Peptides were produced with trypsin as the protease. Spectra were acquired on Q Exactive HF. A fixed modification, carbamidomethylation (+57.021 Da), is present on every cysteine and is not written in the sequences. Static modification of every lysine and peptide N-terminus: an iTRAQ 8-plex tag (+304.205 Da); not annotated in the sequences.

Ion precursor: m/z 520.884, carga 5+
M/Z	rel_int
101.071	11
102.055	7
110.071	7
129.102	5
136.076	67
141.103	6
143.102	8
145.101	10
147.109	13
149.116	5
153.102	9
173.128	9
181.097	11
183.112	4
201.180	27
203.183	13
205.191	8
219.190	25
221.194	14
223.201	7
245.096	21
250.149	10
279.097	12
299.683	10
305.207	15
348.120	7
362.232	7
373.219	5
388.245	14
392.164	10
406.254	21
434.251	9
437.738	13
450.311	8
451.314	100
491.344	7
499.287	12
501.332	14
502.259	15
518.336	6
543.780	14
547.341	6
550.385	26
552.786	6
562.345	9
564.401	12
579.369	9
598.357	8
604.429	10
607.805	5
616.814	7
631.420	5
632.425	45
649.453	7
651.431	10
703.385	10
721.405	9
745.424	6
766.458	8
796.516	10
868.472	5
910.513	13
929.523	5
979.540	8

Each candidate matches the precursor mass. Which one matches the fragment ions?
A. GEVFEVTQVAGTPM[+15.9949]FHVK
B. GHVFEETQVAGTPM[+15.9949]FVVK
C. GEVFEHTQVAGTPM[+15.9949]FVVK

(B)
b and y ions matched to peaks: 3 for A, 15 for B and 8 for C.

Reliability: confident, 99%
Peaks accounted for:
ion	m/z
y1	451.314
y2	550.385
y3	649.453
y4	796.516
b1	362.232
b2	499.287
b2^2+	250.149
b3	598.357
b3^2+	299.683
b4	745.424
b4^2+	373.219
b5^2+	437.738
b6^2+	502.259
b7^2+	552.786
b8^2+	616.814
y3-NH3	632.425
b7-H2O^2+	543.780
b8-H2O^2+	607.805
internal PM[+15.9949]F	392.164
imm Q	101.071
imm E	102.055
imm H	110.071